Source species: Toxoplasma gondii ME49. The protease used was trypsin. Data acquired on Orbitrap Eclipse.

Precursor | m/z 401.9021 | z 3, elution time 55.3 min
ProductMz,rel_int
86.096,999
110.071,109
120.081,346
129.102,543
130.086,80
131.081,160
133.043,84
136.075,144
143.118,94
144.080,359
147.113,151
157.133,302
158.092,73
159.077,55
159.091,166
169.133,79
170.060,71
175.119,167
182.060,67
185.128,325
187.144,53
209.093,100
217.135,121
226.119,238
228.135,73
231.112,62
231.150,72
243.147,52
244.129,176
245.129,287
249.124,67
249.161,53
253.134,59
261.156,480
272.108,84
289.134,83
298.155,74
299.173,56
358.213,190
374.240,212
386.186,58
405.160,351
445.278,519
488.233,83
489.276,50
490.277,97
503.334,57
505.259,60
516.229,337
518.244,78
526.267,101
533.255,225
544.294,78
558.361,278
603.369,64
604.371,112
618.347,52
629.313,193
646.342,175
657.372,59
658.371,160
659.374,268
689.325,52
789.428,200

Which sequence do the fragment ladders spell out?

Precursor (3+) at m/z 401.9021: neutral mass 1202.684 Da.

y series read C-terminus first; origin at water plus a proton (19.018):
y1 147.113: +128.095 = K
y2 261.156: +114.043 = N
y3 374.240: +113.084 = L/I
y4 445.278: +71.038 = A
y5 558.361: +113.083 = L/I
Subtracting the last y ion from MH+: 645.33 = a stretch that the mass alone does not identify

b series, reading in from the N-terminus, initial value a proton (1.007):
b2 289.134: +288.127 = maybe C(+57.02) + K; order not shown
b3 386.186: +97.052 = P
b4 533.255: +147.069 = F
b5 646.342: +113.087 = L/I

Combined: [gap 288.127]PFLLALNK. These steps give only the mass of each gap. L is written for L/I.

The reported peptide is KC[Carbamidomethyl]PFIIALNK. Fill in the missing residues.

The gap of 288.127 is KC[Carbamidomethyl], calculated 288.126.
Peptide mass: 1202.685 Da (calculated).

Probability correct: 0.99
Peak labels:
147.113: y1
261.156: y2
131.081: y2++
374.240: y3
445.278: y4
558.361: y5
289.134: b2
386.186: b3
533.255: b4
646.342: b5
129.102: y1-H2O
130.086: y1-NH3
243.147: y2-H2O
244.129: y2-NH3
272.108: b2-NH3
516.229: b4-NH3
629.313: b5-NH3
505.259: a4
618.347: a5
157.133: int(IA-CO)
185.128: int(IA)
217.135: int(PF-CO)
228.135: int(LN)
245.129: int(PF)
299.173: int(ALN)
358.213: int(PFI)
405.160: int(C[Carbamidomethyl]PF)
518.244: int(C[Carbamidomethyl]PFI)
86.096: immonium L/I
120.081: immonium F
133.043: immonium C(cam)